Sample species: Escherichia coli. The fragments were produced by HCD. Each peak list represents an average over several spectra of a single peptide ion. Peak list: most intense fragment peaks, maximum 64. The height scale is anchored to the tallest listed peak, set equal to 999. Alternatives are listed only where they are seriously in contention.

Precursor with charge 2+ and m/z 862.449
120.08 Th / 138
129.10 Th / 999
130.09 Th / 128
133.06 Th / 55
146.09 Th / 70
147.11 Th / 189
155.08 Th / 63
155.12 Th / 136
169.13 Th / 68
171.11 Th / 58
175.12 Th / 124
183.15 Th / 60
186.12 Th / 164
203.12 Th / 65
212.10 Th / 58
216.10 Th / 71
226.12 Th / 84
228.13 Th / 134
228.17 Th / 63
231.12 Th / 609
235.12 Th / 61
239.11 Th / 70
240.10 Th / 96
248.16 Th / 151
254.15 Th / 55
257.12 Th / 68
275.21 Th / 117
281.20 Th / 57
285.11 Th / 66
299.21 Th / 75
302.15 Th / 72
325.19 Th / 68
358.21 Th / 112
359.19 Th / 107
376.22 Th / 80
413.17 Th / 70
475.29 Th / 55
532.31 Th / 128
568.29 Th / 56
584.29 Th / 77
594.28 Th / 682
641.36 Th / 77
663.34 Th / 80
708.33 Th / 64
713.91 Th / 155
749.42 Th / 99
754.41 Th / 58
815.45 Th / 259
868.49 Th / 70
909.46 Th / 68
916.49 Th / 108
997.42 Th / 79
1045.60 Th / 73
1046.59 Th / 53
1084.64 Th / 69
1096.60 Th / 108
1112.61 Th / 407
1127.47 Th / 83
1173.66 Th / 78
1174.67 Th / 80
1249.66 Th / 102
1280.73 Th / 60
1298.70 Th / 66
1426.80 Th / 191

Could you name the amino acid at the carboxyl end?
Lysine (K)

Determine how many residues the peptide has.
It has 15 residues.

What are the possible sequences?
(fo)-NFGKHPVTPWGVQTK (98%)

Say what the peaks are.
147.11  y(1)
248.16  y(2)
376.22  y(3)
475.29  y(4)
532.31  y(5)
815.45  y(7)
916.49  y(8)
1112.61  y(10)
909.46  b(8)
129.10  y(1)-H2O
130.09  y(1)-NH3
358.21  y(3)-H2O
359.19  y(3)-NH3
594.28  b(5)-H2O
186.12  int(GK)
228.13  int(VQ)
235.12  int(HP)
568.29  int(PWGVQ)
120.08  imm. F